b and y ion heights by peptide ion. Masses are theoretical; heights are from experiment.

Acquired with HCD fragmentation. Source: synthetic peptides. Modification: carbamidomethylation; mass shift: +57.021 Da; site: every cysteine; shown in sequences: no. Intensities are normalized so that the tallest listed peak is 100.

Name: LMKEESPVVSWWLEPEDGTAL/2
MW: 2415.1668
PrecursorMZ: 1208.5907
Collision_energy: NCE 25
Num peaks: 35
203.139 1 y2
304.187 1 y3
373.227 1 b3
476.235 4 y5
502.269 2 b4
605.278 1 y6
631.312 5 b5
702.330 100 y7
718.344 9 b6
793.408 1 b13++
815.397 1 b7
831.373 16 y8
857.929 1 b14++
914.465 9 b8
944.457 7 y9
970.977 1 b16++
1013.534 26 b9
1028.490 1 b17++
1057.001 1 b18++
1086.528 1 y19++
1100.566 9 b10
1107.525 2 b19++
1130.536 11 y10
1143.043 2 b20++
1152.049 2 y20++
1286.645 10 b11
1316.616 4 y11
1403.648 3 y12
1472.724 6 b12
1502.716 1 y13
1585.808 9 b13
1698.837 2 y15
1714.851 19 b14
1785.869 1 y16
1940.946 1 b16

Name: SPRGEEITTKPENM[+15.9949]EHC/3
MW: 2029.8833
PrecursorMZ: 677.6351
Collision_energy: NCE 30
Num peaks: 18
179.048 19 y1
316.107 15 y2
435.719 6 b8++
466.665 33 y7++
530.713 7 y8++
550.291 3 b10++
581.237 4 y9++
656.300 100 b6
706.228 6 y5
769.384 19 b7
835.271 4 y6
858.399 12 b15++
870.432 23 b8
926.928 9 b16++
932.324 77 y7
971.479 37 b9
1099.574 13 b10
1161.466 3 y9

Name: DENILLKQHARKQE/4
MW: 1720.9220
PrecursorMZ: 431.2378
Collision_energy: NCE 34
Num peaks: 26
148.060 59 y1
245.077 30 b2
276.119 3 y2
316.180 5 y5++
342.193 10 y8+++
359.120 11 b3
379.888 33 y9+++
384.709 20 y6++
404.214 6 y3
417.582 49 y10+++
448.738 23 y7++
455.277 24 y11+++
472.204 3 b4
493.291 18 y12+++
512.786 75 y8++
536.306 4 y13+++
546.296 4 b9++
560.315 10 y4
569.328 83 y9++
585.288 4 b5
625.870 100 y10++
631.352 27 y5
682.412 12 y11++
768.411 21 y6
896.470 11 y7
1024.565 3 y8

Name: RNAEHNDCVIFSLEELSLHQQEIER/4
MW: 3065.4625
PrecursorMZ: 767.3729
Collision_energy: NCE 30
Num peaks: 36
175.119 23 y1
304.162 8 y2
304.649 13 b5++
361.670 22 b6++
417.246 8 y3
419.184 51 b7++
470.236 18 y7++
471.231 15 b4
499.199 94 b8++
526.778 8 y8++
546.288 6 y4
548.733 100 b9++
570.294 14 y9++
605.275 46 b10++
608.290 15 b5
626.836 12 y10++
674.347 16 y5
678.809 12 b11++
691.357 25 y11++
722.325 16 b12++
722.333 16 b6
755.878 16 y12++
802.405 28 y6
812.420 20 y13++
837.360 8 b7
843.389 9 b14++
855.936 45 y14++
929.471 65 y15++
939.464 29 y7
986.013 34 y16++
1035.547 11 y17++
1052.548 12 y8
1096.459 9 b9
1115.562 7 y18++
1139.580 18 y9
1252.664 11 y10

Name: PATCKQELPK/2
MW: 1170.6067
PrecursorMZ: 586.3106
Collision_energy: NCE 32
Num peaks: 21
147.113 16 y1
169.097 26 b2
244.166 100 y2
270.145 10 b3
357.250 8 y3
408.189 4 b7++
430.175 6 b4
464.731 3 b8++
486.292 3 y4
502.266 25 y8++
513.258 3 b9++
537.784 21 y9++
558.270 11 b5
614.351 7 y5
686.329 6 b6
742.446 10 y6
815.372 15 b7
902.476 13 y7
928.456 51 b8
1003.524 31 y8
1074.561 15 y9

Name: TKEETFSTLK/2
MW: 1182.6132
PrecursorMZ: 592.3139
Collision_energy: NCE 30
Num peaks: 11
147.113 30 y1
230.150 35 b2
260.197 6 y2
295.145 4 b5++
359.193 18 b3
448.277 5 y4
541.790 28 y9++
595.345 6 y5
696.393 14 y6
825.435 28 y7
954.478 100 y8

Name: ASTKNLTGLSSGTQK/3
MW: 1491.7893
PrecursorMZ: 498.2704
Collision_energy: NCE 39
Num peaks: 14
147.113 47 y1
159.076 37 b2
275.171 16 y2
308.177 12 b6++
376.219 13 y3
433.241 32 y4
502.262 34 b5
520.273 61 y5
559.296 12 b12++
607.305 100 y6
615.346 17 b6
720.389 16 y7
773.415 15 b8
777.410 36 y8